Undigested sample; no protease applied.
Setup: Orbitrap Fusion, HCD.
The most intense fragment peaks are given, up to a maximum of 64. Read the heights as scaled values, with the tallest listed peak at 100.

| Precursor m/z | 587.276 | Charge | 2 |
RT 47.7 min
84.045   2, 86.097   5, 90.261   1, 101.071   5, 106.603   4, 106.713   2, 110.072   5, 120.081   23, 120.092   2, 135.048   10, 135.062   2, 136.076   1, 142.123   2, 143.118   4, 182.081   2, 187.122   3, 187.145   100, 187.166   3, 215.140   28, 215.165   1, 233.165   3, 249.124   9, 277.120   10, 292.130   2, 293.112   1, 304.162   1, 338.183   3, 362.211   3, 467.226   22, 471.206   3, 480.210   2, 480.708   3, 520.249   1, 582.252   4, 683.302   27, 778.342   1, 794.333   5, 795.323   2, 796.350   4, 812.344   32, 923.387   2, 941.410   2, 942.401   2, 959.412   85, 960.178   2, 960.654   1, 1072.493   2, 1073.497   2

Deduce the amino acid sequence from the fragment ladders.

Precursor (2+) at m/z 587.276: neutral mass 1172.537 Da.

y series, reading in from the C-terminus, initial value water plus a proton (19.018):
y1 182.081: +163.063 = Y
y2 338.183: +156.102 = R
y3 467.226: +129.043 = E
y4 582.252: +115.026 = D
y5 683.302: +101.050 = T
y6 812.344: +129.042 = E
y7 959.412: +147.068 = F
y8 1072.493: +113.081 = L/I
MH+ - last y ion: 101.05 = T

b ions: N-terminus first, starting mass one proton (1.007):
b2 215.140: +214.133 = a gap that fits L/I + T (order open)
b3 362.211: +147.071 = F

TLFETDERY, calculated mass 1172.535 Da, is the peptide that was matched. The masses do not tell L from I, so that choice is not read from the ladders.

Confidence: secure, 99%
Ion assignments: a2 at 187.145, y7 at 959.412, y6 at 812.344, b2 at 215.140, y5 at 683.302, Imm-F at 120.081, y3 at 467.226, internal FE at 277.120, internal FE-CO at 249.124, y6-H2O at 794.333, Imm-L/I at 86.097, y4 at 582.252, b3 at 362.211, y2 at 338.183, y7-H2O++ at 471.206, y8 isotope at 1073.497, y1 at 182.081, y8 at 1072.493, y7++ at 480.210, y7-H2O at 941.410, y6-NH3 at 795.323, Imm-E-H2O at 84.045, Imm-Y at 136.076